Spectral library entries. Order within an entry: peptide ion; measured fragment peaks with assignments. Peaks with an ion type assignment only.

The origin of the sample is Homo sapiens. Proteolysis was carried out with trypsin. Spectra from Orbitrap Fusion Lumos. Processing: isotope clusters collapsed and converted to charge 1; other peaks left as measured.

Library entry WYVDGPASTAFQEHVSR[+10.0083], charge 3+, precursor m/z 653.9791
120.081 <0.09> F immonium; 136.076 <0.14> Y immonium; 159.092 <0.28> W immonium; 185.128 <0.11> y1
226.118 <0.06> int GPA; 270.109 <0.09> int DGP; 272.160 <0.15> y2; 322.155 <0.84> a2
341.146 <0.06> int DGPA; 350.150 <0.33> b2; 508.287 <0.09> y4; 542.775 <0.06> y9^2
637.331 <0.11> y5; 747.353 <0.08> y14-18^2; 765.389 <0.16> y6; 796.890 <0.05> y15-18^2
887.422 <0.17> y16^2; 912.458 <0.35> y7; 983.493 <0.19> y8; 1084.541 <0.30> y9
1171.573 <0.49> y10; 1339.666 <0.60> y12; 1396.686 <0.90> y13; 1511.713 <0.74> y14
1610.782 <1.00> y15
ID confidence: almost certain

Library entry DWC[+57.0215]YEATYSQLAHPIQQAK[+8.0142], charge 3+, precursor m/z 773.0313
133.043 <0.19> C(cam) immonium; 136.076 <0.08> Y immonium; 155.127 <0.05> y1; 274.119 <0.49> a2
284.104 <0.10> b2-18; 296.107 <0.08> int C[+57.0215]Y-28; 302.114 <0.44> b2; 324.101 <0.05> int C[+57.0215]Y
453.146 <0.08> int C[+57.0215]YE; 462.144 <0.29> b3; 482.281 <0.06> y4; 524.183 <0.06> int C[+57.0215]YEA
614.847 <0.06> y11^2; 692.419 <0.51> y6; 696.379 <0.14> y12^2; 829.478 <0.25> y7
900.516 <0.28> y8; 919.469 <0.10> y16-18^2; 999.986 <0.07> y17-17^2; 1013.603 <0.14> y9
1228.690 <0.27> y11; 1391.759 <0.10> y12; 1492.802 <0.46> y13; 1563.839 <0.82> y14
1692.882 <0.82> y15; 1855.945 <1.00> y16; 2015.976 <0.97> y17
ID confidence: almost certain

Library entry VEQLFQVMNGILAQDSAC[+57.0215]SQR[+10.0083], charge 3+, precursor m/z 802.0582
185.128 <0.23> y1; 357.177 <0.12> b3; 472.202 <0.07> y8-18^2; 631.284 <0.09> y5
718.317 <0.33> y6; 745.390 <0.17> b6; 833.344 <0.53> y7; 844.457 <0.08> b7
961.406 <0.62> y8; 1032.442 <0.69> y9; 1145.534 <1.00> y10
ID confidence: almost certain